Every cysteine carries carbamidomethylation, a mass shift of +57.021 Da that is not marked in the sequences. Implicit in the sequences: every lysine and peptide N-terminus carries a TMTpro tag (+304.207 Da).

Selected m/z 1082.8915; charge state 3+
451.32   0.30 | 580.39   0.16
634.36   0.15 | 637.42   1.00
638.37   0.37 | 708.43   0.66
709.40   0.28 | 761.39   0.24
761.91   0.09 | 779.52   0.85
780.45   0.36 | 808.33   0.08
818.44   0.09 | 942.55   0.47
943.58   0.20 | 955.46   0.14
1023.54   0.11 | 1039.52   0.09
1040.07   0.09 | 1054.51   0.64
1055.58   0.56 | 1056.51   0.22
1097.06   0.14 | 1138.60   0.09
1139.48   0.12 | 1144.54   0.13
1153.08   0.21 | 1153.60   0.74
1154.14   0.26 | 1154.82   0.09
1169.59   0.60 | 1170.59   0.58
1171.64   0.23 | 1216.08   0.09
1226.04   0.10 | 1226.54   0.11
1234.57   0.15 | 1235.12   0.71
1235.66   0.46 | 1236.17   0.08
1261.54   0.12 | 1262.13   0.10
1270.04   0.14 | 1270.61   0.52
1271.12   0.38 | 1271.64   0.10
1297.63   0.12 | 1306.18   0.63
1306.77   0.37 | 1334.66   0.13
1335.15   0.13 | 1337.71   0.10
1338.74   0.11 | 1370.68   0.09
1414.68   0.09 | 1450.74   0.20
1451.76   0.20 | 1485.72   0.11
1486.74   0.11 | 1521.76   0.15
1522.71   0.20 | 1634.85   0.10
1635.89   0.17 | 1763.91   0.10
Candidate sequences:
1) DDVSSFVDPALALQDAQDLYAAGEK, 0.99
Modifications: only the fixed ones
Molecular formula: C131[13C]14H226N30[15N]4O49
Precursor error: -1.9 ppm
Explained intensity: 61%
Bond coverage: 18 of 24
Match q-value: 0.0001
Fragment annotation:
451.32   0.30 = y1 | 580.39   0.16 = y2
634.36   0.15 = b3 | 637.42   1.00 = y3
638.37   0.37 = y3 M+1 | 708.43   0.66 = y4
709.40   0.28 = y4 M+1 | 761.39   0.24 = b12^2 or y5-18
761.91   0.09 = n/a | 779.52   0.85 = y5
780.45   0.36 = y5 M+1 | 808.33   0.08 = b5
818.44   0.09 = n/a | 942.55   0.47 = y6
943.58   0.20 = y6 M+1 | 955.46   0.14 = b6
1023.54   0.11 = n/a | 1039.52   0.09 = y17^2 or b17^2
1040.07   0.09 = n/a | 1054.51   0.64 = b7
1055.58   0.56 = y7 | 1056.51   0.22 = y7 M+1
1097.06   0.14 = n/a | 1138.60   0.09 = n/a
1139.48   0.12 = n/a | 1144.54   0.13 = n/a
1153.08   0.21 = b19^2 | 1153.60   0.74 = n/a
1154.14   0.26 = n/a | 1154.82   0.09 = n/a
1169.59   0.60 = b8 | 1170.59   0.58 = y8
1171.64   0.23 = y8 M+1 | 1216.08   0.09 = n/a
1226.04   0.10 = n/a | 1226.54   0.11 = n/a
1234.57   0.15 = b20^2 | 1235.12   0.71 = n/a
1235.66   0.46 = n/a | 1236.17   0.08 = n/a
1261.54   0.12 = n/a | 1262.13   0.10 = n/a
1270.04   0.14 = n/a | 1270.61   0.52 = b21^2
1271.12   0.38 = n/a | 1271.64   0.10 = n/a
1297.63   0.12 = n/a | 1306.18   0.63 = n/a
1306.77   0.37 = n/a | 1334.66   0.13 = b23^2
1335.15   0.13 = n/a | 1337.71   0.10 = b10
1338.74   0.11 = n/a | 1370.68   0.09 = n/a
1414.68   0.09 = y24^2 | 1450.74   0.20 = b11
1451.76   0.20 = b11 M+1 | 1485.72   0.11 = n/a
1486.74   0.11 = n/a | 1521.76   0.15 = b12
1522.71   0.20 = n/a | 1634.85   0.10 = b13
1635.89   0.17 = n/a | 1763.91   0.10 = n/a

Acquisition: Origin (species): Homo sapiens. Proteins were digested with trypsin. Note that the data were acquired on Orbitrap Fusion Lumos with CID fragmentation. Expect fragment mass errors of up to 0.5 m/z.